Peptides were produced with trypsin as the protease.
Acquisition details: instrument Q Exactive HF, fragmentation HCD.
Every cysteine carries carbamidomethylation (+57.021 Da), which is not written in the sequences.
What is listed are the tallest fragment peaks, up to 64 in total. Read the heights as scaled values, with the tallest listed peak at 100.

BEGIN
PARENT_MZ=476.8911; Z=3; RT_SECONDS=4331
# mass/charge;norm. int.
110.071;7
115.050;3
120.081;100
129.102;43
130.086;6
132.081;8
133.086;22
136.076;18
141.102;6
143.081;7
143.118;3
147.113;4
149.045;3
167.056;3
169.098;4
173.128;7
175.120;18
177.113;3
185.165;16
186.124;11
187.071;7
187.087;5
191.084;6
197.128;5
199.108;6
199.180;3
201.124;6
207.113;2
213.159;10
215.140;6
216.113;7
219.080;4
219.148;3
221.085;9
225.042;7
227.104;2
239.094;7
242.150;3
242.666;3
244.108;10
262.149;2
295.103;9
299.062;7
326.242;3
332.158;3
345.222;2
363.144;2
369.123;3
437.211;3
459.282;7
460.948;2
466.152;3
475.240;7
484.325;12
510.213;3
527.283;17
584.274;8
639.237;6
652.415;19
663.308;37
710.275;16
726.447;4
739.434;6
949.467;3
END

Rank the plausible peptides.
GGFSMTGKPEFDR
Certainty: 0.99
Other possibilities: none

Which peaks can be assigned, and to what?
b2 115.050
immonium F 120.081
y1 175.120
b3-H2O 244.108
y5^2 332.158
y3 437.211
y8^2 475.240
y10^2 584.274
y5 663.308
y8 949.467

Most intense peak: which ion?
Ion immonium F is the peak at m/z 120.081: the immonium ion of phenylalanine.

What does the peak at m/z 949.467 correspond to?
Peak m/z 949.467 -> y8: the last 8 residues (TGKPEFDR), charge 1+.

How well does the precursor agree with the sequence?
Since the calculated m/z is 476.8907, the error works out to +0.8 ppm.